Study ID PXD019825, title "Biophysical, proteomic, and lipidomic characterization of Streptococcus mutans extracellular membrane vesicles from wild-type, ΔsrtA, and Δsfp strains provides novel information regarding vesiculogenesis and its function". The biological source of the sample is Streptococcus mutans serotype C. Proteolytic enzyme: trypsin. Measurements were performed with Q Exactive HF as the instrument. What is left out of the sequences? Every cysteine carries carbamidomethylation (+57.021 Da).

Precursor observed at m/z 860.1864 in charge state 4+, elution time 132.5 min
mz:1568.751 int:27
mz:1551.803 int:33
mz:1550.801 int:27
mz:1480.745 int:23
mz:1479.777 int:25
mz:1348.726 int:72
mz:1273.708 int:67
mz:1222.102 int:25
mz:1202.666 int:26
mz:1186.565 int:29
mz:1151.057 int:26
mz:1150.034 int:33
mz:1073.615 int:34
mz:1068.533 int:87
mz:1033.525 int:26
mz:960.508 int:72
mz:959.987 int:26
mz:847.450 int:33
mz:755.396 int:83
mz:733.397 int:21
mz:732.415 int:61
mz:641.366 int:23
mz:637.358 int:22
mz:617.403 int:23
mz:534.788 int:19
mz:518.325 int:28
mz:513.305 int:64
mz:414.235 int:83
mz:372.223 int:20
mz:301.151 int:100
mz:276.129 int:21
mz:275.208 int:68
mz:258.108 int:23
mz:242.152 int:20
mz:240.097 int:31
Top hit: TAQLVQNLEAAYAEQQEAMFQLLDDVKDKK 99%
Modified residues: none
Chemical formula: C150H241N39O51S
Calculated monoisotopic mass: 3436.7184 Da
Error: -0.6 ppm
Intensity explained: 67%
Bond coverage: 15 of 29
Species: Streptococcus mutans
Stretches of unproven order: T1-Q3, L8-Y12, A13-E17, F20-Q21, K27-D28
Annotation: y2 = 275.208, y4 = 518.325, y5 = 617.403, y6 = 732.415, y7 = 847.450, y9 = 1073.615, y11 = 1348.726, y12 = 1479.777, y13 = 1550.801, y18(2+) = 1068.533, b3 = 301.151, b4 = 414.235, b5 = 513.305, b6 = 641.366, b7 = 755.396, y3-18 = 372.223, y16-17(2+) = 959.987, int(EQ-18) = 240.097, int(EQ) = 258.108, y13 M+1 = 1551.803